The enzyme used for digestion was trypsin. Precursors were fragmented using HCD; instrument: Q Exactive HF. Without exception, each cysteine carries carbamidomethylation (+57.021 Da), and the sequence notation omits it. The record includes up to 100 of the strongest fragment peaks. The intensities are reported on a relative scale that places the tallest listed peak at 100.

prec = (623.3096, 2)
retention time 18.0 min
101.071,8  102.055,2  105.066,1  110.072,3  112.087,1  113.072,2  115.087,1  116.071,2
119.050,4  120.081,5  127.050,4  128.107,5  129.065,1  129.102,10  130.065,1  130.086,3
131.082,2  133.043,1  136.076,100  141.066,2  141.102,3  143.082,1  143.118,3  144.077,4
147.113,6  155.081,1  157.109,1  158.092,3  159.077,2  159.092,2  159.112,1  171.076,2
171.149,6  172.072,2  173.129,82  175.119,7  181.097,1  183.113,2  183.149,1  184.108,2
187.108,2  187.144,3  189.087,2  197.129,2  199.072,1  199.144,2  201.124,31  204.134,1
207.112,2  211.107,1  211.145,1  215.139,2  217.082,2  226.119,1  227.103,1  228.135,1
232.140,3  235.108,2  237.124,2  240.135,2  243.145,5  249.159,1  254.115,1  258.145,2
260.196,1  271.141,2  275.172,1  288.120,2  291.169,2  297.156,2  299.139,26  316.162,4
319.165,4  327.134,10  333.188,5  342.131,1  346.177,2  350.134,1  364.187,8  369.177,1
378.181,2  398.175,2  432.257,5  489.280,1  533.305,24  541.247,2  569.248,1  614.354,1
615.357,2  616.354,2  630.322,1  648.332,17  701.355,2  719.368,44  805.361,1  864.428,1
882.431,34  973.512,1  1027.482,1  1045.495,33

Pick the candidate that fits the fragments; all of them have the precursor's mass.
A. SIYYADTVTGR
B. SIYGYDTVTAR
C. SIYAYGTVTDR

Which one? A, SIYYADTVTGR. Counting the matched b and y ions gives 11 for A, 5 for B and 6 for C.

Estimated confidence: very strong
Interpreted peaks: R-NH3 immonium (112.087) | internal TG-CO (131.082) | Y immonium (136.076) | internal TG-H2O (141.066) | y(1)-H2O (157.109) | y(1)-NH3 (158.092) | internal TG (159.077) | a(2) (173.129) | y(1) (175.119) | b(2)-H2O (183.113) | internal DT-CO (189.087) | internal DT-H2O (199.072) | b(2) (201.124) | internal YA-CO (207.112) | internal DT (217.082) | y(2) (232.140) | internal YA (235.108) | internal VTG-H2O (240.135) | internal VTG (258.145) | internal ADT (288.120) | internal YY-CO (299.139) | y(3)-NH3 (316.162) | internal YY (327.134) | y(3) (333.188) | b(3)-H2O (346.177) | internal YAD (350.134) | b(3) (364.187) | y(4) (432.257) | y(5) (533.305) | y(6)-H2O (630.322) | y(6) (648.332) | y(7)-H2O (701.355) | y(7) (719.368) | y(8)-H2O (864.428) | y(8) (882.431) | y(9)-H2O (1027.482) | y(9) (1045.495)